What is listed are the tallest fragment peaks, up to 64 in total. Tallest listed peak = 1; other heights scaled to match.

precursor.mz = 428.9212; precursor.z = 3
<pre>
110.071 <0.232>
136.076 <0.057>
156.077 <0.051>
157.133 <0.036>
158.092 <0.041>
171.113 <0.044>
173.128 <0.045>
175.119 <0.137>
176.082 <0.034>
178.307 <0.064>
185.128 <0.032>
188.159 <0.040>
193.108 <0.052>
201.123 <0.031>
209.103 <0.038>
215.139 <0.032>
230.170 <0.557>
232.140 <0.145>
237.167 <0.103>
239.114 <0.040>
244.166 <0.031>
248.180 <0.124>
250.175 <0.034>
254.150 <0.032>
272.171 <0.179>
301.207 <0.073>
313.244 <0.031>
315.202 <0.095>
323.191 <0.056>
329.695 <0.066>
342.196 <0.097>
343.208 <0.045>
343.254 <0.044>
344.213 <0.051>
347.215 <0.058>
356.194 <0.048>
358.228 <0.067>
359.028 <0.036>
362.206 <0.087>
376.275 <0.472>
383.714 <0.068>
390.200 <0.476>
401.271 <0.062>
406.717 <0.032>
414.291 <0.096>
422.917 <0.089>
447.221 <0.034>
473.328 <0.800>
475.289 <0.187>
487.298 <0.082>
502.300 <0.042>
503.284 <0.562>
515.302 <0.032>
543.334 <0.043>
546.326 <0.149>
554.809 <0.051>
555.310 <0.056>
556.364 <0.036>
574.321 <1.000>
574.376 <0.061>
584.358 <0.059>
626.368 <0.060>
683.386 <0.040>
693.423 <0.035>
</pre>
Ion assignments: [(376.275, "y1+"), (473.328, "y2+"), (237.167, "y2++"), (574.376, "y3+"), (390.200, "b1+"), (503.284, "b2+"), (574.321, "b3+"), (356.194, "b4++"), (406.717, "b5++"), (556.364, "y3-H2O+"), (693.423, "y4-H2O+"), (347.215, "y4-H2O++"), (362.206, "a1+"), (475.289, "a2+"), (546.326, "a3+"), (422.917, "parent-H2O+++"), (157.133, "LA-CO internal"), (185.128, "LA internal"), (209.103, "AH internal"), (239.114, "HT internal"), (110.071, "imm(H)"), (230.170, "tag ion")]
Peptide call: [TMT6plex]-C[Carbamidomethyl]LAHTPK[TMT6plex] (confidence 98%)
Mods: a TMT 6/10/11-plex tag on the N-terminus, carbamidomethylation on C1 and a TMT 6/10/11-plex tag on K7; Precursor error: -0.6 ppm; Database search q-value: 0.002; Taxon: Mus musculus; Measured neutral mass: 1283.742 Da; Cleavage: one end was not made by the enzyme; Order not shown by the fragments: none

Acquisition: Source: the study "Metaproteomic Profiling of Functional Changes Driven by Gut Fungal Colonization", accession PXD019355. Source organism: Mus musculus. Conditions of this sample: material: jejunal tissue. Digestion of the proteins employed trypsin. For these measurements the instrument was Orbitrap Fusion Lumos and fragmentation was done by HCD.